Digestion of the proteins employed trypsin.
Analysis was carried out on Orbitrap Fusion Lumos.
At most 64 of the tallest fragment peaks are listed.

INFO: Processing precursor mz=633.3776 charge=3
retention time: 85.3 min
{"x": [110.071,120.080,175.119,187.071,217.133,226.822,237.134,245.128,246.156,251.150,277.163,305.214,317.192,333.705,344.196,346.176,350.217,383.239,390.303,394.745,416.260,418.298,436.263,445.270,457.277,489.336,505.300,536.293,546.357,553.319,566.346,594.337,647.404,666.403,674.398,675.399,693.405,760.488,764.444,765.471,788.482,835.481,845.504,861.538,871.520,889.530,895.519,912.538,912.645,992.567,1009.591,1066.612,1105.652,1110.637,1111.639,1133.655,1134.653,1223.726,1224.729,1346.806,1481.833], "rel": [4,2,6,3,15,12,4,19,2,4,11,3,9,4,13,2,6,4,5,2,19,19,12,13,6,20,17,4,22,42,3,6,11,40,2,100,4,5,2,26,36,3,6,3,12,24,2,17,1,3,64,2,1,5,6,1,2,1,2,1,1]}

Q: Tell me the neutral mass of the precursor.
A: The value is 1897.111 Da, the product of (m/z − 1.00728) and 3.

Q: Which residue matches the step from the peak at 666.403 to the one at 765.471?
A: The separation is 99.068, consistent with valine (V) at residue mass 99.068.

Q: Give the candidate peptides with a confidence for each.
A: [TMTpro]-LAGELTPFVLHVAAR (firm)

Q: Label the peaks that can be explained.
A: 110.07 imm H, 120.08 imm F, 175.12 y1, 187.07 int(GE), 217.13 int(PF-CO), 237.13 int(HV), 245.13 int(PF), 246.16 y2, 251.15 int(LH), 277.16 y5++, 305.21 tag ion, 317.19 y3, 333.71 y6++, 344.20 int(PFV), 346.18 int(TPF), 350.22 int(VLH), 383.24 y7++, 390.30 a1, 416.26 y4, 418.30 b1, 457.28 int(PFVL), 489.34 b2, 505.30 y9++, 536.29 y5-NH3, 546.36 b3, 553.32 y5, 594.34 int(PFVLH), 647.40 a4, 666.40 y6, 675.40 b4, 693.41 int(PFVLHV), 760.49 a5, 765.47 y7, 788.48 b5, 861.54 a6, 871.52 b6-H2O, 889.53 b6, 895.52 y8-NH3, 912.54 y8, 992.57 y9-NH3, 1009.59 y9, 1105.65 a8, 1110.64 y10, 1111.64 y10 iso1, 1133.66 b8, 1223.73 y11, 1224.73 y11 iso1